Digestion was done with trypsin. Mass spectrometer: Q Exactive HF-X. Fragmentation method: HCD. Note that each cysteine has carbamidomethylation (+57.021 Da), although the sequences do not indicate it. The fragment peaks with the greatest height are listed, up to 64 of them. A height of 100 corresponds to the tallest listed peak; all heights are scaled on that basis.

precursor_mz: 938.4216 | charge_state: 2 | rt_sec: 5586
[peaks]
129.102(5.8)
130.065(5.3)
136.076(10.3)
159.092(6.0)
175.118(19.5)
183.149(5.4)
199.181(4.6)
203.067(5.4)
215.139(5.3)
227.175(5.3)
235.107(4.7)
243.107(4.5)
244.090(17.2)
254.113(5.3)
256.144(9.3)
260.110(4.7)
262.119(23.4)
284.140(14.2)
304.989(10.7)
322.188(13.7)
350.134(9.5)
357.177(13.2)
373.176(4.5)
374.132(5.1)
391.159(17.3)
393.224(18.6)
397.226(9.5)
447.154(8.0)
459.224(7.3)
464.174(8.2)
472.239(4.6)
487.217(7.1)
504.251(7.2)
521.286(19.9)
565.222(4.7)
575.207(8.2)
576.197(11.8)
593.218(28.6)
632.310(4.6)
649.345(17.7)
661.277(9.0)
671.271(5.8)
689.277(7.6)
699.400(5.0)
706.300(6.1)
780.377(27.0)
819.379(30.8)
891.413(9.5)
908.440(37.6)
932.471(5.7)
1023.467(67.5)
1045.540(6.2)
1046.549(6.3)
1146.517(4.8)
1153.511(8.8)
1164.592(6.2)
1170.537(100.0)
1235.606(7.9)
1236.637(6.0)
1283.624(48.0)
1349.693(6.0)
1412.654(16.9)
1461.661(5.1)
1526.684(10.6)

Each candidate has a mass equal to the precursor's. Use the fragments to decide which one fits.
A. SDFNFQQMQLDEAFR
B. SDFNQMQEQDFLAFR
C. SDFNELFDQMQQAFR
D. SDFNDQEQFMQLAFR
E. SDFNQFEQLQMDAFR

The answer is C, SDFNELFDQMQQAFR.

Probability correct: 0.99
Matched peaks:
1170.537,y9
1023.467,y8
1283.624,y10
908.440,y7
593.218,b5
780.377,y6
262.119,int(FN)
521.286,y4
175.118,y1
393.224,y3
649.345,y5
391.159,int(FNE)
1412.654,y11
322.188,y2
357.177,int(NEL)
576.197,b5-NH3
1526.684,y12
350.134,b3
891.413,y7-NH3
1153.511,y9-NH3
575.207,b5-H2O
464.174,b4
447.154,b4-NH3
689.277,b6-NH3
504.251,y4-NH3
706.300,b6
203.067,b2
565.222,a5
632.310,y5-NH3